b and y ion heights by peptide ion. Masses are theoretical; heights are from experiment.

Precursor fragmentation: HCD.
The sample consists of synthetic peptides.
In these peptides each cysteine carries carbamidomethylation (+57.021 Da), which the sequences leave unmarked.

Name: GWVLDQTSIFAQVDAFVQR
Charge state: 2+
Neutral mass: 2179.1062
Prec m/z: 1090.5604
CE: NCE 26
| mz | int | Annotation |
| --- | --- | --- |
| 175.1190 | 7 | y1+ |
| 244.1080 | 39 | b2+ |
| 303.1775 | 14 | y2+ |
| 343.1765 | 43 | b3+ |
| 402.2459 | 17 | y3+ |
| 456.2605 | 9 | b4+ |
| 549.3143 | 16 | y4+ |
| 571.2875 | 5 | b5+ |
| 620.3515 | 26 | y5+ |
| 699.3461 | 8 | b6+ |
| 735.3784 | 32 | y6+ |
| 800.3937 | 9 | b7+ |
| 805.4203 | 2 | y14++ |
| 834.4468 | 25 | y7+ |
| 887.4258 | 7 | b8+ |
| 919.4758 | 2 | y16++ |
| 962.5054 | 34 | y8+ |
| 969.0100 | 2 | y17++ |
| 1000.5098 | 7 | b9+ |
| 1033.5425 | 60 | y9+ |
| 1147.5782 | 6 | b10+ |
| 1180.6110 | 100 | y10+ |
| 1218.6154 | 2 | b11+ |
| 1293.6949 | 27 | y11+ |
| 1380.7271 | 41 | y12+ |
| 1445.7423 | 2 | b13+ |
| 1481.7747 | 25 | y13+ |
| 1609.8333 | 8 | y14+ |
| 1724.8602 | 10 | y15+ |
| 1837.9443 | 2 | y16+ |
$$$$

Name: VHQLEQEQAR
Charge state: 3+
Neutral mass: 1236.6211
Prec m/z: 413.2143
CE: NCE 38
| mz | int | Annotation |
| --- | --- | --- |
| 175.1190 | 42 | y1+ |
| 237.1346 | 85 | b2+ |
| 246.1561 | 32 | y2+ |
| 304.1635 | 1 | b5++ |
| 365.1932 | 100 | b3+ |
| 374.2146 | 40 | y3+ |
| 478.2773 | 17 | b4+ |
| 503.2572 | 33 | y4+ |
| 607.3198 | 7 | b5+ |
| 631.3158 | 12 | y5+ |
| 735.3784 | 1 | b6+ |
| 760.3584 | 1 | y6+ |
$$$$

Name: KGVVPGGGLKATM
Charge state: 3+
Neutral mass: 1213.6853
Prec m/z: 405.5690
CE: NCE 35
| mz | int | Annotation |
| --- | --- | --- |
| 150.0583 | 31 | y1+ |
| 186.1237 | 5 | b2+ |
| 241.1603 | 2 | b5++ |
| 251.1060 | 7 | y2+ |
| 269.6710 | 2 | b6++ |
| 282.1647 | 2 | y5++ |
| 285.1921 | 26 | b3+ |
| 298.1818 | 1 | b7++ |
| 322.1431 | 1 | y3+ |
| 384.2605 | 100 | b4+ |
| 416.2233 | 3 | y9++ |
| 450.2381 | 14 | y4+ |
| 481.3133 | 1 | b5+ |
| 482.8005 | 1 | b11++ |
| 538.3348 | 5 | b6+ |
| 563.3221 | 9 | y5+ |
| 595.3562 | 2 | b7+ |
| 620.3436 | 2 | y6+ |
| 652.3777 | 4 | b8+ |
| 677.3651 | 2 | y7+ |
| 734.3865 | 5 | y8+ |
| 765.4617 | 3 | b9+ |
$$$$

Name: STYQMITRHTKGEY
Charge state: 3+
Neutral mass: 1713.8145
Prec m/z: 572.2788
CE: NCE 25
| mz | int | Annotation |
| --- | --- | --- |
| 182.0812 | 15 | y1+ |
| 189.0870 | 27 | b2+ |
| 352.1503 | 1 | b3+ |
| 368.1452 | 1 | y3+ |
| 445.7276 | 3 | y7++ |
| 480.2089 | 3 | b4+ |
| 491.2448 | 1 | b8++ |
| 496.2402 | 8 | y4+ |
| 496.2514 | 8 | y8++ |
| 552.7935 | 11 | y9++ |
| 559.7742 | 1 | b9++ |
| 597.2878 | 2 | y5+ |
| 611.2494 | 1 | b5+ |
| 618.3137 | 34 | y10++ |
| 674.3455 | 7 | b11++ |
| 682.3430 | 40 | y11++ |
| 702.8563 | 2 | b12++ |
| 734.3468 | 2 | y6+ |
| 763.8746 | 100 | y12++ |
| 767.3776 | 11 | b13++ |
| 814.3985 | 6 | y13++ |
| 890.4479 | 1 | y7+ |
| 991.4955 | 1 | y8+ |
| 1235.6201 | 1 | y10+ |
$$$$

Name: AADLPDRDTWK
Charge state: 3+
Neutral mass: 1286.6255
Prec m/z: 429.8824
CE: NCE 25
| mz | int | Annotation |
| --- | --- | --- |
| 143.0815 | 21 | b2+ |
| 147.1128 | 6 | y1+ |
| 258.1085 | 10 | b3+ |
| 333.1921 | 2 | y2+ |
| 353.1876 | 2 | y5++ |
| 371.1925 | 1 | b4+ |
| 410.7010 | 1 | y6++ |
| 434.2398 | 5 | y3+ |
| 459.2274 | 49 | y7++ |
| 515.7695 | 39 | y8++ |
| 549.2667 | 1 | y4+ |
| 573.2829 | 100 | y9++ |
| 608.8015 | 49 | y10++ |
| 705.3679 | 2 | y5+ |
| 820.3948 | 1 | y6+ |
| 917.4476 | 12 | y7+ |
| 955.4479 | 1 | b9+ |
| 1030.5316 | 1 | y8+ |
$$$$

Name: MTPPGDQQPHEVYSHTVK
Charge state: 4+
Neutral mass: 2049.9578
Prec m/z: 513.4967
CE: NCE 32
| mz | int | Annotation |
| --- | --- | --- |
| 147.1128 | 20 | y1+ |
| 233.0954 | 25 | b2+ |
| 246.1812 | 8 | y2+ |
| 347.2289 | 10 | y3+ |
| 399.5401 | 7 | y10+++ |
| 427.2010 | 3 | b4+ |
| 484.2878 | 4 | y4+ |
| 550.2802 | 9 | y9++ |
| 571.3198 | 6 | y5+ |
| 574.6129 | 100 | y15+++ |
| 598.8066 | 21 | y10++ |
| 606.9638 | 68 | y16+++ |
| 659.2982 | 4 | b12++ |
| 726.8651 | 4 | y12++ |
| 734.3832 | 14 | y6+ |
| 784.3786 | 4 | y13++ |
| 812.8893 | 19 | y14++ |
| 833.4516 | 13 | y7+ |
| 861.4157 | 32 | y15++ |
| 962.4942 | 13 | y8+ |
| 1196.6058 | 9 | y10+ |
$$$$

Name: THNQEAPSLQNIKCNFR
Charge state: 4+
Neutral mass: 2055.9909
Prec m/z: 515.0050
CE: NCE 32
| mz | int | Annotation |
| --- | --- | --- |
| 175.1190 | 4 | y1+ |
| 239.1139 | 15 | b2+ |
| 241.1113 | 2 | b4++ |
| 305.6326 | 14 | b5++ |
| 322.1874 | 2 | y2+ |
| 341.1512 | 4 | b6++ |
| 353.1568 | 7 | b3+ |
| 362.6816 | 1 | y5++ |
| 436.2303 | 3 | y3+ |
| 459.5750 | 30 | y11+++ |
| 476.2451 | 3 | y7++ |
| 481.2154 | 25 | b4+ |
| 540.2744 | 10 | y8++ |
| 596.2609 | 15 | y4+ |
| 596.8164 | 16 | y9++ |
| 610.2579 | 40 | b5+ |
| 640.3324 | 35 | y10++ |
| 667.3284 | 1 | b12++ |
| 681.2951 | 11 | b6+ |
| 688.8588 | 100 | y11++ |
| 724.3559 | 24 | y5+ |
| 837.4399 | 7 | y6+ |
| 951.4829 | 13 | y7+ |
| 1079.5415 | 7 | y8+ |
| 1192.6255 | 2 | y9+ |
| 1279.6576 | 2 | y10+ |
$$$$

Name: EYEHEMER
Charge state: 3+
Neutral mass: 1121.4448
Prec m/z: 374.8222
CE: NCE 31
| mz | int | Annotation |
| --- | --- | --- |
| 175.1190 | 49 | y1+ |
| 293.1132 | 1 | b2+ |
| 304.1616 | 32 | y2+ |
| 351.1554 | 76 | y5++ |
| 415.6767 | 8 | y6++ |
| 435.2020 | 53 | y3+ |
| 497.2084 | 1 | y7++ |
| 564.2446 | 100 | y4+ |
| 701.3035 | 13 | y5+ |
| 830.3461 | 3 | y6+ |
$$$$

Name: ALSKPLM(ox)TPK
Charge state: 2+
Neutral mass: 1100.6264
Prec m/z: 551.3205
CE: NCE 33
| mz | int | Annotation |
| --- | --- | --- |
| 147.1128 | 16 | y1+ |
| 185.1284 | 24 | b2+ |
| 244.1656 | 21 | y2+ |
| 272.1605 | 6 | b3+ |
| 303.1700 | 1 | y5++ |
| 345.2133 | 6 | y3+ |
| 351.6964 | 7 | y6++ |
| 415.7439 | 6 | y7++ |
| 459.2599 | 7 | y8++ |
| 492.2487 | 5 | y4+ |
| 515.8019 | 7 | y9++ |
| 605.3327 | 3 | y5+ |
| 702.3855 | 100 | y6+ |
| 830.4804 | 8 | y7+ |
| 858.4753 | 4 | b8+ |
| 917.5125 | 27 | y8+ |
$$$$

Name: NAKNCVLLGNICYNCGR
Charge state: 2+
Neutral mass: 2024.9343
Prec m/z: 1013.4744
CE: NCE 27
| mz | int | Annotation |
| --- | --- | --- |
| 186.0873 | 3 | b2+ |
| 232.1404 | 3 | y2+ |
| 314.1823 | 8 | b3+ |
| 392.1711 | 6 | y3+ |
| 428.2252 | 14 | b4+ |
| 506.2140 | 11 | y4+ |
| 588.2559 | 7 | b5+ |
| 669.2773 | 7 | y5+ |
| 670.3159 | 5 | y11++ |
| 687.3243 | 13 | b6+ |
| 800.4083 | 15 | b7+ |
| 829.3080 | 24 | y6+ |
| 913.4924 | 20 | b8+ |
| 920.9344 | 47 | y15++ |
| 942.3920 | 14 | y7+ |
| 956.4529 | 14 | y16++ |
| 970.5139 | 3 | b9+ |
| 1056.4349 | 15 | y8+ |
| 1084.5568 | 4 | b10+ |
| 1113.4564 | 100 | y9+ |
| 1197.6409 | 5 | b11+ |
| 1226.5405 | 68 | y10+ |
| 1339.6245 | 70 | y11+ |
| 1357.6715 | 4 | b12+ |
| 1438.6930 | 22 | y12+ |
| 1598.7236 | 27 | y13+ |
| 1634.7777 | 3 | b14+ |
| 1712.7666 | 41 | y14+ |
$$$$

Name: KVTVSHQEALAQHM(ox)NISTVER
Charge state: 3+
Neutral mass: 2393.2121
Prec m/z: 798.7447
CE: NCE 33
| mz | int | Annotation |
| --- | --- | --- |
| 175.1190 | 70 | y1+ |
| 304.1616 | 18 | y2+ |
| 329.2183 | 27 | b3+ |
| 403.2299 | 21 | y3+ |
| 428.2867 | 18 | b4+ |
| 490.7616 | 30 | b9++ |
| 504.2776 | 18 | y4+ |
| 547.3036 | 20 | b10++ |
| 551.7691 | 51 | y9++ |
| 582.8222 | 20 | b11++ |
| 591.3097 | 76 | y5+ |
| 704.3937 | 25 | y6+ |
| 715.3810 | 19 | b13++ |
| 818.4366 | 100 | y7+ |
| 871.9282 | 22 | y15++ |
| 902.4622 | 39 | b16++ |
| 940.4576 | 28 | y16++ |
| 965.4720 | 48 | y8+ |
| 983.9736 | 17 | y17++ |
| 1084.0316 | 26 | y19++ |
| 1102.5310 | 30 | y9+ |
| 1164.6372 | 30 | b11+ |
| 1292.6957 | 59 | b12+ |
| 1301.6267 | 25 | y11+ |
$$$$

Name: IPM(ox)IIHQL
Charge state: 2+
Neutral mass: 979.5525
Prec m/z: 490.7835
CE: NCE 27
| mz | int | Annotation |
| --- | --- | --- |
| 132.1019 | 1 | y1+ |
| 211.1441 | 3 | b2+ |
| 260.1605 | 4 | y2+ |
| 358.1795 | 3 | b3+ |
| 361.2069 | 1 | b6++ |
| 385.7151 | 1 | y6++ |
| 397.2194 | 6 | y3+ |
| 425.2362 | 7 | b7++ |
| 434.2415 | 100 | y7++ |
| 471.2636 | 3 | b4+ |
| 510.3035 | 3 | y4+ |
| 584.3477 | 2 | b5+ |
| 623.3875 | 5 | y5+ |
| 721.4066 | 4 | b6+ |
| 770.4229 | 9 | y6+ |
| 849.4651 | 1 | b7+ |
| 867.4757 | 10 | y7+ |
$$$$